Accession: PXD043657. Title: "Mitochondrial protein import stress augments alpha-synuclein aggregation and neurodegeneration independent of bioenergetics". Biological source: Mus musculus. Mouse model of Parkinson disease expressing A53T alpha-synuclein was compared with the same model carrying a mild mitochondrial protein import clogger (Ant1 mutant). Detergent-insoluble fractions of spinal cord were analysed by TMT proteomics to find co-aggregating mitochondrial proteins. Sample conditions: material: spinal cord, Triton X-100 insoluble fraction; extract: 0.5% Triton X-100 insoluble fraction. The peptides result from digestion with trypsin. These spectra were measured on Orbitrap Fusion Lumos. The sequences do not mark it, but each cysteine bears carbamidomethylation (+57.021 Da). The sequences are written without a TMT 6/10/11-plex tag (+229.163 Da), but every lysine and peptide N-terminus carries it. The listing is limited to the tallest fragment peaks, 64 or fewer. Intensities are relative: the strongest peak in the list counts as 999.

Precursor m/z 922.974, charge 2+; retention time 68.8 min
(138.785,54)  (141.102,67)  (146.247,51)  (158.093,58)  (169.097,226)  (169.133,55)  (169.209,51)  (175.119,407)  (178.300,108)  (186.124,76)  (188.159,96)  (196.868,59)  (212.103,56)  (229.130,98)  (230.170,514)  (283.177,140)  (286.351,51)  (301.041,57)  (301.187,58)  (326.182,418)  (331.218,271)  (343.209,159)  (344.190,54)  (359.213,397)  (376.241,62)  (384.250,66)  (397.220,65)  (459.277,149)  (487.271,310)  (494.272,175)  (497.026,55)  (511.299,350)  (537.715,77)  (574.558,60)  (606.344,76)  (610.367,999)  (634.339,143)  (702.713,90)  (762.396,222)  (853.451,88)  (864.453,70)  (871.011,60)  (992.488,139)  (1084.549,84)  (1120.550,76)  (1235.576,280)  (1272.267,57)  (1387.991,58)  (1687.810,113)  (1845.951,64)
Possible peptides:
1) EQFQTEQDVPAPAR [confident]
Elemental formula: C77[13C]4H126N21[15N]O27
Calculated monoisotopic mass: 1843.9267 Da
Bonds covered: 10 of 13
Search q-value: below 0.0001
Measured neutral mass: 1843.933 Da
Order taken from the database: T5-E6, P10-A11, P12-A13
Identified fragments: {"141.10": "internal PA-CO", "158.09": "y1-NH3", "169.10": "internal PA", "175.12": "y1", "229.13": "y2-NH3", "230.17": "tag ion", "326.18": "y3-NH3", "331.22": "a1", "343.21": "y3", "359.21": "b1", "397.22": "y4-NH3", "459.28": "a2", "487.27": "b2", "494.27": "y5-NH3", "511.30": "y5", "606.34": "a3", "610.37": "y6", "634.34": "b3", "762.40": "b4", "853.45": "y8", "992.49": "b6", "1120.55": "b7", "1235.58": "b8"}